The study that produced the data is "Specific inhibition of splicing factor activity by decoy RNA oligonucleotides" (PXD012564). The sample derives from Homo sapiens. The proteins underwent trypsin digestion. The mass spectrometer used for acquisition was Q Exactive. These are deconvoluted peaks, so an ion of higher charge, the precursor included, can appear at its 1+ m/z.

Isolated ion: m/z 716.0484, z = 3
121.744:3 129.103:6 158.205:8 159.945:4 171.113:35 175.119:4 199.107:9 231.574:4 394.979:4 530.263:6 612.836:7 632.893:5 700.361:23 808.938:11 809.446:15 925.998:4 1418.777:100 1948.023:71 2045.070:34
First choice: TPPSFPTPPPWLKPGELER
Chance of being right: 90%
Modifications: none
Theoretical neutral mass: 2145.1259 Da
Precursor error: -1.2 ppm
Matched intensity: 91%
Bond coverage: 8 of 18
Protein's organism: Homo sapiens
Measured neutral mass: 2145.123 Da
Residues the ladder does not order: S4-F5, P6-T7, P10-K13, P14-E18
Peak annotations: a2 at 171.113 | y1 at 175.119 | b2 at 199.107 | b5 at 530.263 | y10(2+) at 612.836 | y6 at 700.361 | y14(2+) at 808.938 | y14(2+) isotope at 809.446 | y16(2+) at 925.998 | y12 at 1418.777 | y17 at 1948.023 | y18 at 2045.070